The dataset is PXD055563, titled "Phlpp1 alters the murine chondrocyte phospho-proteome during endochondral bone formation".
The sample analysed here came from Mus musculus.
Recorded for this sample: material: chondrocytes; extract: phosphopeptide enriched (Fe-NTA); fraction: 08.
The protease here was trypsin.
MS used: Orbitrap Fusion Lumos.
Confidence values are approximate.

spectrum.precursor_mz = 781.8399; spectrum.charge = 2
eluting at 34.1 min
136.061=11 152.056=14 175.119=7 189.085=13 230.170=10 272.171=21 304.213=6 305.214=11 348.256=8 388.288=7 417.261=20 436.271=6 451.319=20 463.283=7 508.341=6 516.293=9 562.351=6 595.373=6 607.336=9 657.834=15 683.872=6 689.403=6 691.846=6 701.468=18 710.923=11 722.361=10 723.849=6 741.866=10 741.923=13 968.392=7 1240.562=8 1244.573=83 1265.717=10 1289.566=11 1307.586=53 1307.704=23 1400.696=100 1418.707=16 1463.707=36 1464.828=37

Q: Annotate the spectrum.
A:
mz,ion
451.32,y1
417.26,y4^2
1244.57,y7
516.29,y6-98^2
305.21,whole tag

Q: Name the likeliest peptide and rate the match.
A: [+42.0106]-M[+15.9949]EDS[+79.9663]EPERK[+304.2071]
Assignment confidence: 98%

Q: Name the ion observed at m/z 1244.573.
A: The signal at m/z 1244.573 corresponds to y7, namely the last 7 residues (DSEPERK), charge 1+.

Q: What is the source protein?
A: Probable ATP-dependent RNA helicase DDX41 (Ddx41, Q91VN6), residues 1 to 9.

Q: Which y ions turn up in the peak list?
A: y1, y4 and y7.

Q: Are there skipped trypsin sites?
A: Missed sites: 1, after R8.